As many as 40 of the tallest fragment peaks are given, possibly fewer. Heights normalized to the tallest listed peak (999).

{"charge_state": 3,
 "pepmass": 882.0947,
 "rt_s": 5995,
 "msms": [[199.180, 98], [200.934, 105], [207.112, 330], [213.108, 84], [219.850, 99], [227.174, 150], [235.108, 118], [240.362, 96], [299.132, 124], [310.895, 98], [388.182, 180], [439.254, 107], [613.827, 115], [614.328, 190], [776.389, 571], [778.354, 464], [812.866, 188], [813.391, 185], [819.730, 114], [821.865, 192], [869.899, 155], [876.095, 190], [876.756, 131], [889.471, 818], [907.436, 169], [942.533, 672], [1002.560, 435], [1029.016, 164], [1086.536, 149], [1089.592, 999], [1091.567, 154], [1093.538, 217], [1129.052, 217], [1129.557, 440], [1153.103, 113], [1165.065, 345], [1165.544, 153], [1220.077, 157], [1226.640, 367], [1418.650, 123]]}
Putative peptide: STQAAEDKEEESLHSIISNTEAVR (fairly high)
Mods: none
Chemical formula: C108H178N32O45
Monoisotopic mass: 2643.2624 Da
Matched intensity: 67%
Organism: Mus musculus
Measured neutral mass: 2643.262 Da
Order not shown by the fragments: S1-A4, D7-K8, E9-L13, S18-R24
Ion assignments: 199.180 II-CO internal, 227.174 II internal, 299.132 b3-H2O, 388.182 b4, 613.827 y11++, 776.389 y7, 778.354 b14++, 812.866 b15-H2O++, 821.865 b15++, 869.899 b16-NH3++, 876.095 precursor-H2O+++, 889.471 y8, 907.436 y16++, 1002.560 y9, 1029.016 y18++, 1089.592 y10, 1093.538 y19++, 1129.052 y20++, 1129.557 y20++ 13C, 1220.077 y22-NH3++, 1226.640 y11, 1418.650 b13

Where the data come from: The sample material stems from Mus musculus. The sample: strain: Pkd1 flox/flox; Pax8rtTA; TetOCre; material: primary kidney cell culture; extract: anti-Anks3 immunoprecipitate, 75 kDa gel band. The digest was prepared with trypsin. MS/MS acquired on Q Exactive Plus.